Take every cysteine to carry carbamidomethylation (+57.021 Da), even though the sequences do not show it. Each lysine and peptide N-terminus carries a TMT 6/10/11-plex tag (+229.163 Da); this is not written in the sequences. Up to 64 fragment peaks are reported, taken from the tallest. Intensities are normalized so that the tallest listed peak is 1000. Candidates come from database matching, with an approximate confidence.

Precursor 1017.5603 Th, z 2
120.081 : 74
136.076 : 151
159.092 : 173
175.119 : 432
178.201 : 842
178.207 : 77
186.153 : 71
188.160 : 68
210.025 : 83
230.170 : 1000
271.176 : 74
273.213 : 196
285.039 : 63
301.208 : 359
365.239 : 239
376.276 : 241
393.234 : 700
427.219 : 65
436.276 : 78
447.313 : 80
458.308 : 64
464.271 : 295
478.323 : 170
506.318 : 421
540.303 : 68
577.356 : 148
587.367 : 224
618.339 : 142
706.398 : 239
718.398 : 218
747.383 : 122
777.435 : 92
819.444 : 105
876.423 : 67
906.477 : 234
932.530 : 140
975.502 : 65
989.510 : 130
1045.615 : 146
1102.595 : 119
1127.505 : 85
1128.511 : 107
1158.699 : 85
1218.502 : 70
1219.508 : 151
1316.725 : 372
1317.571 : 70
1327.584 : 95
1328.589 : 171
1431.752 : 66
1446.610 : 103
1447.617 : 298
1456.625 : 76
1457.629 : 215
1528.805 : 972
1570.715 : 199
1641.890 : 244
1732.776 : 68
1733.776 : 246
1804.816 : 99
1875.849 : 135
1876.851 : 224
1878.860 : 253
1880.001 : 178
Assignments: 175.119: y1; 458.308: y4; 618.339: y5; 747.383: y6; 876.423: y7; 989.510: y8; 1102.595: y9; 1316.725: y11; 1431.752: y12; 1528.805: y13; 1641.890: y14; 393.234: b1; 506.318: b2; 718.398: b4; 819.444: b5; 932.530: b6; 1045.615: b7; 1158.699: b8; 271.176: y2-NH3; 365.239: a1; 478.323: a2; 427.219: int LPDT; 540.303: int PDTLL; 136.076: immonium Y; 230.170: cleaved tag
Leading candidate: YLPDTLLLEECGLLR
ID confidence: 99%
PTMs: only the fixed ones; Formula: C89[13C]4H153N20[15N]O27S; Calculated mass: 2033.1070 Da; Error: -0.5 ppm; Explained intensity: 49%; Bond coverage: 12 of 14; Neutral mass: 2033.106 Da; Order not fixed by the main ion series: G12-L14

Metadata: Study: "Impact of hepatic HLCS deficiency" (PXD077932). The sample is from Mus musculus. Recorded for this sample: run type: fraction series; material: liver; genotype: Hlcs floxed; time: 24 h fasted; tmt mix: eGFP-injected control and iCre-injected Hlcs liver knockout; fraction: 5. Digestion enzyme: trypsin. The instrument in this experiment was Orbitrap Fusion Lumos; ions were fragmented by HCD.